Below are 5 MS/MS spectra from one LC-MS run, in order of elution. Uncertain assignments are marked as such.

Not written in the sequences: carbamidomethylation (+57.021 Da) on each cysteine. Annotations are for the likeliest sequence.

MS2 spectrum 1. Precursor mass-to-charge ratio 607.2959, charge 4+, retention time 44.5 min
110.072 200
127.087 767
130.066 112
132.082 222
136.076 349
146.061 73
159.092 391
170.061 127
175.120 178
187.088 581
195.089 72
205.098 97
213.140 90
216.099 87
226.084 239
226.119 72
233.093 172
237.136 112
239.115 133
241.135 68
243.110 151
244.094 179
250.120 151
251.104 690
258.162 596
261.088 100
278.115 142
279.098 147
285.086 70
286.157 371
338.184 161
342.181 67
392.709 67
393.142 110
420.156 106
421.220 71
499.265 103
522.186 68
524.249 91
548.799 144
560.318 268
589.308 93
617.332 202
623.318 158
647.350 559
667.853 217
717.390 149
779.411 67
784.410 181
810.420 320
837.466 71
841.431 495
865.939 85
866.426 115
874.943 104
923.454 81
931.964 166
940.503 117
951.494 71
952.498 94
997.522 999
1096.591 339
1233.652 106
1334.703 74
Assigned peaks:
y10	997.522
internal DY-CO	251.104
a2	258.162
y6	647.350
y8	841.431
imm. W	159.092
b2	286.157
imm. Y	136.076
y11	1096.591
y16 2+	810.420
y5	560.318
internal NE-H2O	226.084
y13 2+	667.853
y12 2+	617.332
imm. H	110.072
y7	784.410
internal NE	244.094
y1	175.120
y18 2+	931.964
internal VTH	338.184
internal YN-CO	250.120
y14 2+	717.390
internal DY	279.098
y11 2+	548.799
internal YN	278.115
internal TH	239.115
y9	940.503
y17-NH3 2+	866.426
internal HV	237.136
internal DYN	393.142
y12	1233.652
y17 2+	874.943
y10 2+	499.265
internal NE-CO	216.099
y17-H2O 2+	865.939
y18-NH3 2+	923.454
y13	1334.703
internal GH	195.089
y8 2+	421.220
internal DYNE	522.186
y7 2+	392.709
Top candidate: VWDYNEGEVTHVGVGHSGNITR
Match confidence: 98%
Not ruled out: nothing close
Theoretical neutral mass: 2425.1411 Da; Species: Homo sapiens; Neutral mass: 2425.154 Da

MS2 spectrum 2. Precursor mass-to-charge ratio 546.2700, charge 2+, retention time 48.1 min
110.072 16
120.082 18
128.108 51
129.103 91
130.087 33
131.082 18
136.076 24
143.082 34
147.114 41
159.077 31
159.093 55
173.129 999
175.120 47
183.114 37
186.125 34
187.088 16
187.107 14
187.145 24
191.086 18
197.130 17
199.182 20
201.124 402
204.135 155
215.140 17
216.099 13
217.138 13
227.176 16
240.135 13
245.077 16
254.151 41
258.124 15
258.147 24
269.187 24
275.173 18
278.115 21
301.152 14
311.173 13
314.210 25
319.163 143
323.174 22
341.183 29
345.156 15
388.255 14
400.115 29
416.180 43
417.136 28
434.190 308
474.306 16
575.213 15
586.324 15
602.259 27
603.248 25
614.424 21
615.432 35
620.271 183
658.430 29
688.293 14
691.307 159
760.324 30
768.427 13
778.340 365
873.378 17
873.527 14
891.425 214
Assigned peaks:
a2	173.129
b2	201.124
y7	778.340
y4	434.190
y8	891.425
y5	620.271
y6	691.307
y2	204.135
y3	319.163
y1-H2O	129.103
imm. W	159.093
y4-H2O	416.180
y1	147.114
b2-H2O	183.114
y2-H2O	186.125
y1-NH3	130.087
internal SA	159.077
y7-H2O	760.324
y5-H2O	602.259
y5-NH3	603.248
b3	314.210
internal II-CO	199.182
internal SA-CO	131.082
internal II	227.176
internal AW	258.124
internal SAW	345.156
y3-H2O	301.152
y2-NH3	187.107
Top candidate: SIISAWN[Deamidated]DGK
Match confidence: 90%
Not ruled out: nothing close
Theoretical neutral mass: 1090.5295 Da; Species: Homo sapiens; Neutral mass: 1090.525 Da

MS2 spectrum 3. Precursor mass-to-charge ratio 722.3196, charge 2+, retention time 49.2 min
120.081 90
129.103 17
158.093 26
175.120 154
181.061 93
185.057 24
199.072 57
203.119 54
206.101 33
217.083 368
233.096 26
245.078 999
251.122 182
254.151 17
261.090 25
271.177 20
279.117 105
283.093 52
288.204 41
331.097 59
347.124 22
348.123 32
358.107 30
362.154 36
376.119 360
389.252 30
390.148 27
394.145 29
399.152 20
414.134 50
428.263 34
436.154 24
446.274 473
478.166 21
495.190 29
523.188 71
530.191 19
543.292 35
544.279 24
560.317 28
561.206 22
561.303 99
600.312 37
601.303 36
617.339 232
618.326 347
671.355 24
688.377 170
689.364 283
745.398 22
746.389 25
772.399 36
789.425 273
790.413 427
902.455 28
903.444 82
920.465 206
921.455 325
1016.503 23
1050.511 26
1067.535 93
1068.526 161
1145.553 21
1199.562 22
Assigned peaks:
b2	245.078
y4	446.274
y8	790.413
a2	217.083
b3	376.119
y6	618.326
y9	921.455
y7	689.364
internal MF-CO	251.122
y10	1068.526
y1	175.120
internal MF	279.117
y5	561.303
imm. F	120.081
y9-H2O	903.444
b4	523.188
y2	288.204
y6-H2O	600.312
y8-H2O	772.399
y6-NH3	601.303
y5-H2O	543.292
y4-H2O	428.263
a3	348.123
y3	389.252
b3-H2O	358.107
a4	495.190
y10-H2O	1050.511
y1-NH3	158.093
internal MT	233.096
internal EM	261.090
y5-NH3	544.279
y7-H2O	671.355
y11	1199.562
y2-NH3	271.177
Top candidate: DEMFMTAGN[Deamidated]GTIR
Match confidence: 99%
Not ruled out: nothing close
Theoretical neutral mass: 1442.6170 Da; Species: Homo sapiens; Neutral mass: 1442.625 Da

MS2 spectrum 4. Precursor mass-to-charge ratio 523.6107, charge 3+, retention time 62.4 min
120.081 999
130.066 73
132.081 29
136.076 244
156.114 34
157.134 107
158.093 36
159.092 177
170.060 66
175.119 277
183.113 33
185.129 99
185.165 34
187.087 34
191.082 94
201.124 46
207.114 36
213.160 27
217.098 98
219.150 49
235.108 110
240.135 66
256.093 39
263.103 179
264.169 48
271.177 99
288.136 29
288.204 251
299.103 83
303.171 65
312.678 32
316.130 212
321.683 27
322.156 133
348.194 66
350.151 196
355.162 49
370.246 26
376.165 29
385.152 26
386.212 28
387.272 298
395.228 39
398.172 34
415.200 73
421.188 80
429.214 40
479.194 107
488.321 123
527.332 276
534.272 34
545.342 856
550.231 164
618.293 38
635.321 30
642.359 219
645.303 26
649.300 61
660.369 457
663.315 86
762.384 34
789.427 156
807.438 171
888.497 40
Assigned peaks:
imm. F	120.081
y5	545.342
y6	660.369
y3	387.272
y1	175.119
y5-H2O	527.332
y2	288.204
imm. Y	136.076
y6-H2O	642.359
internal WE	316.130
internal YW	350.151
internal FD	263.103
imm. W	159.092
y7	807.438
internal AYWE	550.231
y7-H2O	789.427
internal YW-CO	322.156
y4	488.321
internal AY	235.108
a2	157.134
internal YWE	479.194
b2	185.129
y2-NH3	271.177
b5	663.315
internal AYW	421.188
internal WEV	415.200
b3	348.194
y5-H2O 2+	264.169
internal TV	201.124
y8-H2O	888.497
internal AY-CO	207.114
y1-NH3	158.093
b4	534.272
internal VI-CO	185.165
b6	762.384
internal TV-H2O	183.113
a5	635.321
internal WE-CO	288.136
y6-H2O 2+	321.683
internal VI	213.160
y3-NH3	370.246
b5-H2O	645.303
Top candidate: IAYWEVFDGTVIR
Match confidence: 99%
Not ruled out: nothing close
Theoretical neutral mass: 1567.8035 Da; Species: Homo sapiens; Neutral mass: 1567.810 Da

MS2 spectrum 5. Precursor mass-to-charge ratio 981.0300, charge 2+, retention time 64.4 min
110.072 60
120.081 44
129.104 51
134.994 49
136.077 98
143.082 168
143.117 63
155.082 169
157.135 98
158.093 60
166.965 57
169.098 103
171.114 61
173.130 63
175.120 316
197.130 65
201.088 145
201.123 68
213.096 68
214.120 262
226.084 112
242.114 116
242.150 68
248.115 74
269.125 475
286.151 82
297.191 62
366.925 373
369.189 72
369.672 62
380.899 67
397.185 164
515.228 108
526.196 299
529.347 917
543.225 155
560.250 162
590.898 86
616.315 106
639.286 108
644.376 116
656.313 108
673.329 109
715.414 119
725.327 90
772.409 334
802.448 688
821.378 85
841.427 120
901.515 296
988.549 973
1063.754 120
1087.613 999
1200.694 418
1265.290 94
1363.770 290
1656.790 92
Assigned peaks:
y11	1087.613
y10	988.549
y5	529.347
y8	802.448
internal PGN	269.125
y12	1200.694
y1	175.120
y9	901.515
y13	1363.770
internal PG	155.082
internal PGNQ	397.185
internal PGNQY	560.250
y7	715.414
internal SPG	242.114
y6	644.376
internal PGNQYI	673.329
imm. Y	136.077
internal GAI	242.150
b2	201.123
a2	173.130
y1-NH3	158.093
Top candidate: ISPGNQYIVSVSADGAILR with an M+1 precursor
Match confidence: 65%
Not ruled out: ISPGN[Deamidated]QYIVSVSADGAILR [20%]; ISPGNQ[Deamidated]YIVSVSADGAILR [5%]
Species: Homo sapiens; Neutral mass: 1960.045 Da (M+1 peak)

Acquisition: The sample originates from Homo sapiens. Protease used: trypsin. Tandem mass spectra were obtained by HCD.